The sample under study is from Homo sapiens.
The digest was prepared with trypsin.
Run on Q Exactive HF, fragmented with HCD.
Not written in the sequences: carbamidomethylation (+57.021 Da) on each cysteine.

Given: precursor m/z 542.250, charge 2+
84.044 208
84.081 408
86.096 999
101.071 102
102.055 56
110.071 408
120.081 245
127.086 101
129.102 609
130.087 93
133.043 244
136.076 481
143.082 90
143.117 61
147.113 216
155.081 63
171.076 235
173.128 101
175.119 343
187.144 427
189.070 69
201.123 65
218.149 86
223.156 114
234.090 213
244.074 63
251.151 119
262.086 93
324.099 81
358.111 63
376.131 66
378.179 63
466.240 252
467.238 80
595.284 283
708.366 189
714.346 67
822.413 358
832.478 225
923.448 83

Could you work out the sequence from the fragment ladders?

Precursor record: m/z 542.250 | charge 2+ | neutral mass 1082.485 Da.

y series, read from the C-terminus, beginning at water plus a proton (19.018):
y1 175.119: +156.101 = R
y ion 466.240: +291.121 = possibly Q + Y (order not shown)
y ion 595.284: +129.044 = E
y ion 708.366: +113.082 = L/I
y ion 822.413: +114.047 = N
y ion 923.448: +101.035 = T
Subtracting the last y ion from MH+: 160.04 = C(+57.02)

b ions, from the N-terminus, starting at a proton (1.007):
b2 262.086: +261.079 = possibly C(+57.02) + T, or M(+15.99) + N (order not shown)
b3 376.131: +114.045 = N

The steps fix CTNLE<291.121>R, where a mass stands for residues that they leave open. I and L are not distinguished.

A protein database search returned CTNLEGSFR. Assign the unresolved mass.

291.121 = GSF (calculated 291.122)
Peptide mass: 1082.481 Da (calculated).

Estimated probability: 99%
Peak annotations: 86.10 -> immonium L/I | 822.41 -> y7 | 175.12 -> y1 | 595.28 -> y5 | 466.24 -> y4 | 120.08 -> immonium F | 133.04 -> a1 | 234.09 -> a2 | 84.04 -> immonium E-H2O | 708.37 -> y6 | 262.09 -> b2 | 923.45 -> y8 | 376.13 -> b3 | 244.07 -> b2-H2O | 102.06 -> immonium E